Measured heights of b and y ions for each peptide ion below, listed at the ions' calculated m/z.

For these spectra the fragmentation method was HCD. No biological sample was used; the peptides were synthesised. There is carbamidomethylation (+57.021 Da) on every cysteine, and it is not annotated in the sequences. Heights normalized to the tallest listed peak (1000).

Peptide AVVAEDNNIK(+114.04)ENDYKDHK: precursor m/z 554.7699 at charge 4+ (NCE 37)
147.113 [160] [y1], 171.113 [1000] [b2], 230.790 [10] [y5^3], 270.181 [90] [b3], 284.172 [620] [y2], 341.218 [40] [b4], 345.682 [50] [y5^2], 399.199 [180] [y3], 460.217 [20] [y7^2], 524.738 [30] [y8^2]
527.294 [160] [y4], 645.807 [250] [y9^2], 690.357 [190] [y5], 702.349 [80] [y10^2], 759.371 [80] [y11^2], 805.384 [90] [y6], 813.374 [30] [b8], 816.392 [80] [y12^2], 873.906 [100] [y13^2], 919.427 [220] [y7]
938.427 [40] [y14^2], 973.946 [40] [y15^2], 1048.469 [280] [y8], 1290.607 [240] [y9], 1403.691 [40] [y10]

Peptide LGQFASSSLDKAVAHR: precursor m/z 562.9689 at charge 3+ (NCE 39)
171.113 [390] [b2], 175.119 [1000] [y1], 299.171 [400] [b3], 312.178 [290] [y2], 341.211 [160] [y6^2], 383.215 [640] [y3], 398.725 [50] [y7^2], 446.240 [40] [b4], 455.267 [80] [y8^2], 482.283 [530] [y4]
498.783 [190] [y9^2], 542.299 [260] [y10^2], 553.320 [980] [y5], 567.793 [40] [b11^2], 585.815 [700] [y11^2], 603.312 [30] [b12^2], 621.333 [600] [y12^2], 681.415 [930] [y6], 694.868 [280] [y13^2], 787.408 [100] [y15^2]
796.442 [820] [y7], 891.457 [70] [b9], 909.526 [270] [y8], 996.559 [410] [y9], 1083.591 [300] [y10], 1170.623 [380] [y11], 1241.660 [200] [y12], 1388.728 [50] [y13]

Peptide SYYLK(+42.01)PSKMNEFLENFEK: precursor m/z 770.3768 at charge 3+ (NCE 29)
147.113 [80] [y1], 251.103 [430] [b2], 276.155 [50] [y2], 390.200 [20] [y6^2], 414.166 [330] [b3], 423.224 [60] [y3], 527.250 [80] [b4], 537.267 [120] [y4], 666.309 [160] [y5], 697.356 [50] [b5]
714.845 [120] [y11^2], 758.361 [60] [y12^2], 779.393 [170] [y6], 794.408 [20] [b6], 806.887 [1000] [y13^2], 891.940 [430] [y14^2], 926.462 [170] [y7], 948.482 [200] [y15^2], 1030.014 [230] [y16^2], 1055.504 [70] [y8]
1140.576 [10] [b9], 1169.547 [110] [y9], 1300.588 [100] [y10], 1612.768 [100] [y13]

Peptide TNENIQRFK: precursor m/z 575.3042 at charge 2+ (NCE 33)
147.113 [740] [y1], 216.098 [860] [b2], 294.181 [150] [y2], 345.140 [230] [b3], 403.238 [110] [y6^2], 450.282 [280] [y3], 459.183 [160] [b4], 467.759 [210] [y7^2], 524.780 [250] [y8^2], 572.267 [130] [b5]
578.341 [810] [y4], 691.425 [540] [y5], 805.468 [1000] [y6], 856.427 [210] [b7], 934.510 [980] [y7], 1003.496 [170] [b8], 1048.553 [120] [y8]

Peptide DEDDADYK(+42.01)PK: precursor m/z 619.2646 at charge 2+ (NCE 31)
147.113 [230] [y1], 244.166 [970] [y2], 245.077 [860] [b2], 360.104 [220] [b3], 414.271 [480] [y3], 475.131 [90] [b4], 577.334 [460] [y4], 692.361 [530] [y5], 763.398 [490] [y6], 878.425 [440] [y7]
993.452 [1000] [y8]

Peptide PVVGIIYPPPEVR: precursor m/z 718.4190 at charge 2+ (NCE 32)
175.119 [110] [y1], 197.128 [370] [b2], 274.187 [100] [y2], 296.197 [140] [b3], 347.698 [80] [y6^2], 353.218 [270] [b4], 466.302 [270] [b5], 579.386 [80] [b6], 597.336 [90] [y5], 694.388 [1000] [y6]
857.452 [580] [y7], 970.536 [520] [y8], 1140.641 [320] [y10], 1239.710 [310] [y11]

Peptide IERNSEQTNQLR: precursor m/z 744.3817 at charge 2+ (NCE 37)
175.119 [1000] [y1], 243.134 [250] [b2], 288.203 [140] [y2], 399.235 [340] [b3], 416.262 [160] [y3], 429.209 [80] [b7^2], 513.278 [190] [b4], 530.305 [190] [y4], 536.755 [60] [b9^2], 545.268 [70] [y9^2]
600.310 [130] [b5], 600.784 [70] [b10^2], 623.318 [910] [y10^2], 631.352 [290] [y5], 687.840 [180] [y11^2], 729.353 [480] [b6], 759.411 [550] [y6], 857.411 [350] [b7], 888.453 [220] [y7], 958.459 [240] [b8]
975.485 [570] [y8], 1072.502 [540] [b9], 1089.528 [720] [y9], 1200.560 [310] [b10], 1313.644 [160] [b11]

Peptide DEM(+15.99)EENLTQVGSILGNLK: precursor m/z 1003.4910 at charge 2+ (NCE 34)
147.113 [210] [y1], 245.077 [210] [b2], 260.197 [250] [y2], 374.240 [200] [y3], 392.112 [580] [b3], 431.261 [890] [y4], 521.155 [290] [b4], 544.345 [780] [y5], 650.197 [200] [b5], 657.429 [170] [y6]
744.461 [190] [y7], 764.240 [90] [b6], 801.483 [1000] [y8], 877.324 [260] [b7], 900.551 [490] [y9], 978.372 [50] [b8], 1028.610 [210] [y10], 1129.658 [540] [y11], 1205.499 [20] [b10], 1242.742 [140] [y12]
1356.785 [100] [y13], 1485.827 [20] [y14]